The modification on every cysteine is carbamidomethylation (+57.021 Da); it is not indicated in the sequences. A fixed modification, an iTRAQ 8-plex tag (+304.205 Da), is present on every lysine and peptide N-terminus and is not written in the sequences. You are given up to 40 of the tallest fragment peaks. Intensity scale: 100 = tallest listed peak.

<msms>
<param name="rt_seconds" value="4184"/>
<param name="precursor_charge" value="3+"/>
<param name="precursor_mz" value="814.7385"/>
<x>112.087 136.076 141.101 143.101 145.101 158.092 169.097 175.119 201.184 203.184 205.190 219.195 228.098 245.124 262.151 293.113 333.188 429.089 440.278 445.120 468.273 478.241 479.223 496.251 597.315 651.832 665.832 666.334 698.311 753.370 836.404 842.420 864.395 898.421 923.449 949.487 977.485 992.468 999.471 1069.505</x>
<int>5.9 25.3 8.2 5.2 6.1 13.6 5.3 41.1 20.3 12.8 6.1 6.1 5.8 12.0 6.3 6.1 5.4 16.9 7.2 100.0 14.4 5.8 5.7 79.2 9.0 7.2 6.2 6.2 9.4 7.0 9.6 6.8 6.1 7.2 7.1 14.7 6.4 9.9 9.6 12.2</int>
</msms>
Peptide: not identified
Neutral mass: 2441.194 Da

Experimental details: Origin (species): Rattus rattus. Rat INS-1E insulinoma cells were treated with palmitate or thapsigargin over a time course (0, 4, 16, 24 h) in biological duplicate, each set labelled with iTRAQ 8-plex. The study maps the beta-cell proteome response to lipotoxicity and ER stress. Sample details: material: INS-1E insulinoma cells; strain: INS-1E. The digestion used trypsin. Data were collected with HCD fragmentation on LTQ Orbitrap Velos.